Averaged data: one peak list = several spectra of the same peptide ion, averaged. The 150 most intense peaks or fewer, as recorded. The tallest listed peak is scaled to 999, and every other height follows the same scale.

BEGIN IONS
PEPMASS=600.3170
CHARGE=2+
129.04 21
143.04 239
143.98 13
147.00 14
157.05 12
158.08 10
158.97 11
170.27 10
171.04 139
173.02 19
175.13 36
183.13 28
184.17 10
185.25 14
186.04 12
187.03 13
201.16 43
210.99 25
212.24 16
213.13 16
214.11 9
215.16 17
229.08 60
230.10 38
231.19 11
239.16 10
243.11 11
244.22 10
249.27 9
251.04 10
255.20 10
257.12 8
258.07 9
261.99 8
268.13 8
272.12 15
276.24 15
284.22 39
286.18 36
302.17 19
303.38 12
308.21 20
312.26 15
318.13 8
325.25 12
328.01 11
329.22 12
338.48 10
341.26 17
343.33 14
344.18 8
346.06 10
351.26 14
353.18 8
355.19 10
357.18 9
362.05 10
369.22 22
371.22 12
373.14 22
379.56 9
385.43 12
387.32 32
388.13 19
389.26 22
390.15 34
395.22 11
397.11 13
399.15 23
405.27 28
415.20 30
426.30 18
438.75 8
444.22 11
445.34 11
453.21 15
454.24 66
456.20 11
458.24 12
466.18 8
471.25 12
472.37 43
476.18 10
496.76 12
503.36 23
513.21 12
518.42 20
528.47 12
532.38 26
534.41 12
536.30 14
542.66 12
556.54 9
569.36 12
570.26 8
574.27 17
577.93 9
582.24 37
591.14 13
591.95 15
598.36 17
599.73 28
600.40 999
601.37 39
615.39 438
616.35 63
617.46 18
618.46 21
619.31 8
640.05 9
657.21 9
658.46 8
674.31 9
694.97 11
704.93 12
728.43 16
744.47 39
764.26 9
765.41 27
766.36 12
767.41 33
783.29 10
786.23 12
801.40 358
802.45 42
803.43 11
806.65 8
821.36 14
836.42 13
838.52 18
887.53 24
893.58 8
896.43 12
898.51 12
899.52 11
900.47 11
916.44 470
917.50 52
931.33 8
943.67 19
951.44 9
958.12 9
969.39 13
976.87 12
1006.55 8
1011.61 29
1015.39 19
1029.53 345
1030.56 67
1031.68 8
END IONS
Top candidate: AVIDGEPITER - 99%
Formula: C51H86N14O19
Calculated mass: 1198.6194 Da
Protein: Ion-translocating oxidoreductase complex subunit C (rsxC, P77611)
Peaks accounted for: y1 (175.13), y3 (405.27), y5 (615.39), y6 (744.47), y7 (801.40), y8 (916.44), y9 (1029.53), b2 (171.04), b3 (284.22), b4 (399.15), b5 (456.20), b9 (896.43), y2-H2O (286.18), a2 (143.04), a4 (371.22), y5 isotope (616.35), y7 isotope (802.45), y8 isotope (917.50), y9 isotope (1030.56)

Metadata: The sample derives from Escherichia coli. Fragmentation = HCD. Low-resolution MS/MS; allow 0.5 m/z on fragment masses.